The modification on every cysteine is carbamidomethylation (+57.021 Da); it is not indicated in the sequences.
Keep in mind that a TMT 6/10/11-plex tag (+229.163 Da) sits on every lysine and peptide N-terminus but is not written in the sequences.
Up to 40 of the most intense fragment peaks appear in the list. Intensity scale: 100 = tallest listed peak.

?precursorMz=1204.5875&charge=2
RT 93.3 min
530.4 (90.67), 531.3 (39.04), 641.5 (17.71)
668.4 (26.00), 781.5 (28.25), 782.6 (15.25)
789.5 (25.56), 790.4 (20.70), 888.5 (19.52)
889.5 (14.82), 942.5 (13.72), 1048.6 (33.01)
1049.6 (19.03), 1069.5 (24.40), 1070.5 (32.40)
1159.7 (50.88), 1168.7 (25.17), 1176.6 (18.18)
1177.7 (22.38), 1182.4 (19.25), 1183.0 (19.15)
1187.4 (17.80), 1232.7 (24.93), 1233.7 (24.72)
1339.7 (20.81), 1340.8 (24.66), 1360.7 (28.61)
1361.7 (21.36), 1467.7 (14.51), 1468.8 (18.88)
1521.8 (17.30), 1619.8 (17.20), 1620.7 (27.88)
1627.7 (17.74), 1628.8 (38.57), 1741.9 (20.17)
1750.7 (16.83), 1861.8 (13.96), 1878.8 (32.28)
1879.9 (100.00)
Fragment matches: none
Peptide call: unknown

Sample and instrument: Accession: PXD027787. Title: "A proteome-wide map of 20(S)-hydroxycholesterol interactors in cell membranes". The sample was prepared from Mus musculus. Recorded for this sample: strain: NIH3T3; material: cell lysate; extract: biotinylated 20(S)-hydroxycholesterol probe pulldown; method: TMT6plex labelling, real-time search. The digest was prepared with trypsin. Fragmentation mode: CID. Fragments were measured at unit resolution, so match them within 0.5 m/z.